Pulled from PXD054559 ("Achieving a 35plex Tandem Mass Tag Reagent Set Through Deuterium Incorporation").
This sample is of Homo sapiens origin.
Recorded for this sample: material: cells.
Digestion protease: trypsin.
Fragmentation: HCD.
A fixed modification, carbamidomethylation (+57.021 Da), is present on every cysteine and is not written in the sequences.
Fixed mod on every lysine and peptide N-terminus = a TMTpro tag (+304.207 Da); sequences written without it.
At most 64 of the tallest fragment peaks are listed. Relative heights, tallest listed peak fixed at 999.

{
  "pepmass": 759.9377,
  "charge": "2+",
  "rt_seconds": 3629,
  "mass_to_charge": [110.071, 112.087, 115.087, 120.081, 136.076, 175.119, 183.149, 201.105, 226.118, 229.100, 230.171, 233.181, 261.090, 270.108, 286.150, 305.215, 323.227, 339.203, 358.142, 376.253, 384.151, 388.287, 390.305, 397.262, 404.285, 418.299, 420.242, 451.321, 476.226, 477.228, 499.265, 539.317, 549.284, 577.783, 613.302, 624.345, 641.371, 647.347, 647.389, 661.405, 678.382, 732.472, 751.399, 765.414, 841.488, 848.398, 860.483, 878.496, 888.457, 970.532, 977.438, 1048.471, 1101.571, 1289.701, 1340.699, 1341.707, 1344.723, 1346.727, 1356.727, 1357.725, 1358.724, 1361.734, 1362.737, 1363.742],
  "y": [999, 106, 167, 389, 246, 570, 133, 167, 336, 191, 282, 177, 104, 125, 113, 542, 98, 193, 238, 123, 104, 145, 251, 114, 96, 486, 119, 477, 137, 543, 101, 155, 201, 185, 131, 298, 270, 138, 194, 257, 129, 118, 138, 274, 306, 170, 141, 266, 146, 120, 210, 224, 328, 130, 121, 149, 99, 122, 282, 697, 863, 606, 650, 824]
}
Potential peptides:
  IMESLPQIQR, very strong, 99%
Error: +3.2 ppm
Share of listed intensity explained: 26%
Bonds covered: 6 of 9
From protein: Nesprin-2 (SYNE2, Q8WXH0)
Organism: Homo sapiens
Peaks accounted for:
m/z 175.12: y1
m/z 305.22: intact tag
m/z 418.30: b1
m/z 1101.57: y9
m/z 841.49: y7
m/z 624.35: y5-NH3
m/z 765.41: b4
m/z 641.37: y5
m/z 878.50: b5
m/z 390.31: a1
m/z 339.20: int(LPQ)
m/z 860.48: b5-H2O
m/z 678.38: b3
m/z 970.53: y8
m/z 286.15: y2-NH3
m/z 112.09: Imm-R-NH3